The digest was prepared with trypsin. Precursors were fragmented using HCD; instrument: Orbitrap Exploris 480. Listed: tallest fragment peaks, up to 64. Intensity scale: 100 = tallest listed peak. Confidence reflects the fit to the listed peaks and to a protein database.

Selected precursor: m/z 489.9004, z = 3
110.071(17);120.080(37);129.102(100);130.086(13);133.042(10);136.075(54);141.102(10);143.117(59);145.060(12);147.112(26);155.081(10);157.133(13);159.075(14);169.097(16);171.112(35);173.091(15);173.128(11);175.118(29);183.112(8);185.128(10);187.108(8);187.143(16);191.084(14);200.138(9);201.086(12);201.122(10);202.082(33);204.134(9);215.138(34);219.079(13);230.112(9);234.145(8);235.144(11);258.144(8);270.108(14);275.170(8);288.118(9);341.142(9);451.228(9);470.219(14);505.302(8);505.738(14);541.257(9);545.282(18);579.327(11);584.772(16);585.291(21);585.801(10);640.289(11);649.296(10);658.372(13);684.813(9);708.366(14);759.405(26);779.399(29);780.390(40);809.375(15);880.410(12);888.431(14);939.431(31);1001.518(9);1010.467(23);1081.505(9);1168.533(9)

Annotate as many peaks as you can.
175.118 y1, 451.228 y3, 579.327 y4, 708.366 y5, 779.399 y6, 939.431 y7, 470.219 y7^2+, 1010.467 y8, 505.738 y8^2+, 1081.505 y9, 541.257 y9^2+, 1168.533 y10, 584.772 y10^2+, 649.296 y11^2+, 684.813 y12^2+, 171.112 b2, 640.289 y11-18^2+, 143.117 a2, 230.112 int. SAA, 270.108 int. AES-18, 288.118 int. AES, 120.080 imm(F), 133.042 imm(C(cam))

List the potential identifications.
VAESAAC[+57.0215]AEKFER [0.99]

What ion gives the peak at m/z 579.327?
The ion observed at m/z 579.327 is y4. It represents the last 4 residues (KFER), charge 1+.

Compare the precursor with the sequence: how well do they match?
The calculated value is m/z 489.9014, and the resulting error is -2.0 ppm.

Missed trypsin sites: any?
1 in total, after K10.

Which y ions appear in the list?
y1, y3, y4, y5, y6, y7, y8, y9, y10, y11 and y12.